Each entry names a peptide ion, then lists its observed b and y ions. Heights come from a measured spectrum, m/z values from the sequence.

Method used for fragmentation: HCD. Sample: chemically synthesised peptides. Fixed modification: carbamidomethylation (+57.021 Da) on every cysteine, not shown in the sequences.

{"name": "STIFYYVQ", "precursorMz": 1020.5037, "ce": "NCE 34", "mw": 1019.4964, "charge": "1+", "ions": {"147.076": [83, "y1"], "189.087": [13, "b2"], "246.145": [79, "y2"], "302.171": [100, "b3"], "409.208": [15, "y3"], "449.239": [83, "b4"], "572.271": [8, "y4"], "612.303": [32, "b5"], "775.366": [9, "b6"]}}

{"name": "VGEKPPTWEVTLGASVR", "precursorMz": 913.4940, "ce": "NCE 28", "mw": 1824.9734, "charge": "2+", "ions": {"175.119": [4, "y1"], "286.140": [9, "b3"], "361.219": [2, "y3"], "414.235": [11, "b4"], "489.278": [3, "y5"], "511.287": [8, "b5"], "602.362": [3, "y6"], "609.828": [2, "y11^2+"], "658.354": [4, "y12^2+"], "697.869": [2, "b13^2+"], "703.410": [4, "y7"], "706.880": [100, "y13^2+"], "770.928": [5, "y14^2+"], "802.478": [4, "y8"], "835.449": [3, "y15^2+"], "863.960": [3, "y16^2+"], "931.521": [6, "y9"], "1117.600": [5, "y10"], "1218.648": [4, "y11"], "1315.700": [17, "y12"], "1412.753": [62, "y13"]}}

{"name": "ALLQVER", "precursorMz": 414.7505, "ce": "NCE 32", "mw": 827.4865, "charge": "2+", "ions": {"175.119": [65, "y1"], "185.128": [44, "b2"], "266.148": [4, "y4^2+"], "304.162": [10, "y2"], "322.690": [2, "y5^2+"], "403.230": [42, "y3"], "531.289": [69, "y4"], "644.373": [100, "y5"], "757.457": [4, "y6"]}}

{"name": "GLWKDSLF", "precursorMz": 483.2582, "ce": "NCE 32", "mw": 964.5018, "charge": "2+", "ions": {"166.086": [100, "y1"], "171.113": [15, "b2"], "279.170": [4, "y2"], "357.192": [4, "b3"], "398.205": [2, "y6^2+"], "485.287": [1, "b4"], "600.314": [8, "b5"], "609.324": [23, "y5"], "687.346": [30, "b6"], "795.404": [47, "y6"], "800.430": [20, "b7"]}}

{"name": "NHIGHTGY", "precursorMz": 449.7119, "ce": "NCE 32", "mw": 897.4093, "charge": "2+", "ions": {"182.081": [48, "y1"], "239.103": [32, "y2"], "252.109": [100, "b2"], "280.140": [24, "b5^2+"], "330.664": [11, "b6^2+"], "340.150": [17, "y3"], "359.175": [5, "b7^2+"], "365.193": [28, "b3"], "392.690": [32, "y7^2+"], "422.215": [13, "b4"], "477.209": [13, "y4"], "534.231": [24, "y5"], "559.274": [16, "b5"], "647.315": [33, "y6"]}}

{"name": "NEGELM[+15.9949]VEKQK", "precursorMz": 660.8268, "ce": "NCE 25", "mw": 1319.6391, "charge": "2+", "ions": {"147.113": [20, "y1"], "244.093": [59, "b2"], "275.171": [22, "y2"], "301.114": [13, "b3"], "403.266": [33, "y3"], "430.157": [35, "b4"], "446.252": [4, "y7^2+"], "532.309": [22, "y4"], "539.284": [100, "y9^2+"], "543.241": [13, "b5"], "587.774": [4, "b10^2+"], "603.805": [43, "y10^2+"], "631.377": [24, "y5"], "690.276": [9, "b6"], "778.413": [26, "y6"], "789.345": [7, "b7"], "891.497": [39, "y7"], "918.387": [13, "b8"], "1020.539": [9, "y8"], "1046.482": [9, "b9"], "1077.561": [59, "y9"], "1174.541": [15, "b10"]}}

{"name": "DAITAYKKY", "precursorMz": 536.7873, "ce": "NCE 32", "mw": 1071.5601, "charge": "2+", "ions": {"182.081": [11, "y1"], "187.071": [51, "b2"], "300.155": [21, "b3"], "310.176": [35, "y2"], "387.213": [20, "y6^2+"], "401.203": [10, "b4"], "438.271": [23, "y3"], "443.755": [28, "y7^2+"], "446.250": [5, "b8^2+"], "479.274": [14, "y8^2+"], "601.334": [24, "y4"], "672.372": [35, "y5"], "773.419": [100, "y6"], "886.503": [18, "y7"]}}

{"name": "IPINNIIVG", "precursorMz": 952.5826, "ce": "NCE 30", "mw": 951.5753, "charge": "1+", "ions": {"211.144": [19, "b2"], "438.271": [6, "b4"], "552.314": [100, "b5"], "665.398": [75, "b6"], "778.482": [18, "b7"], "877.551": [9, "b8"]}}

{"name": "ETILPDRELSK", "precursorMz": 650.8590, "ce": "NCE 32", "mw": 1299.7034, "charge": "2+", "ions": {"147.113": [5, "y1"], "231.098": [15, "b2"], "234.145": [7, "y2"], "344.182": [18, "b3"], "347.229": [2, "y3"], "422.730": [14, "y7^2+"], "457.266": [2, "b4"], "479.272": [10, "y8^2+"], "535.814": [4, "y9^2+"], "586.338": [5, "y10^2+"], "632.373": [8, "y5"], "747.400": [3, "y6"], "844.452": [100, "y7"], "954.489": [3, "b8"], "957.536": [31, "y8"], "1067.573": [4, "b9"], "1070.620": [9, "y9"], "1154.605": [2, "b10"]}}

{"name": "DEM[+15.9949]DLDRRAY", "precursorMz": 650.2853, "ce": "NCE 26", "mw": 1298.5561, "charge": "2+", "ions": {"397.219": [67, "y6^2+"], "528.251": [33, "y8^2+"], "565.320": [67, "y4"], "592.772": [100, "y9^2+"]}}

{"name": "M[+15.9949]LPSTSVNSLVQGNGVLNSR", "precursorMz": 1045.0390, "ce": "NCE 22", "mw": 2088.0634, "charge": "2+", "ions": {"175.119": [1, "y1"], "262.151": [3, "y2"], "376.194": [7, "y3"], "445.212": [1, "b4"], "489.278": [8, "y4"], "633.291": [1, "b6"], "645.368": [6, "y6"], "732.360": [4, "b7"], "759.411": [1, "y7"], "816.432": [13, "y8"], "846.403": [3, "b8"], "914.979": [100, "y18^2+"], "933.435": [3, "b9"], "944.491": [20, "y9"], "971.521": [1, "y19^2+"], "1043.559": [13, "y10"], "1046.519": [6, "b10"], "1145.587": [7, "b11"], "1156.643": [4, "y11"], "1243.675": [7, "y12"], "1273.646": [6, "b12"], "1357.718": [14, "y13"], "1456.787": [4, "y14"], "1543.819": [7, "y15"], "1644.866": [3, "y16"], "1828.951": [10, "y18"]}}